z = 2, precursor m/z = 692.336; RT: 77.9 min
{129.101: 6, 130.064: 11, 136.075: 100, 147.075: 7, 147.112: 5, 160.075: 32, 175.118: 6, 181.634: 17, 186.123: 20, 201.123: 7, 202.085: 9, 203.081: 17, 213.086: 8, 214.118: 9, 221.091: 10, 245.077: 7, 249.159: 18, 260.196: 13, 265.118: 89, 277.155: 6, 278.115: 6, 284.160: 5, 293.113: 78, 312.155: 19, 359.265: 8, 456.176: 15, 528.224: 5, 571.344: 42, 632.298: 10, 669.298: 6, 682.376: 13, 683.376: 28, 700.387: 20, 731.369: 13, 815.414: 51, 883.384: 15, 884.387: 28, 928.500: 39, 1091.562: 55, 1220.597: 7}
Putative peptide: YEYLDEPDVLK (0.99)
Molecular formula: C64H94N12O22 | Calculated mass: 1382.6606 Da | Intensity explained: 70% | Bonds covered: 9 of 10 | Measured neutral mass: 1382.657 Da
Matched peaks: y1-H2O at 129.101, immonium Y at 136.075, y1 at 147.112, internal-PD at 213.086, internal-DE at 245.077, internal-YL-CO at 249.159, y2 at 260.196, a2 at 265.118, internal-YL at 277.155, b2 at 293.113, internal-PDV at 312.155, y3 at 359.265, b3 at 456.176, y5 at 571.344, y6-H2O at 682.376, y6 at 700.387, y7 at 815.414, y8 at 928.500, y9 at 1091.562, y10 at 1220.597

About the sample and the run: The sample was taken from Arabidopsis thaliana. The sample: genotype: DCS2 overexpression (YFP tag); treatment: immunoprecipitation bait DCS2 (YFP tag). The digestion used trypsin. For these measurements the instrument was Orbitrap Fusion and fragmentation was done by HCD.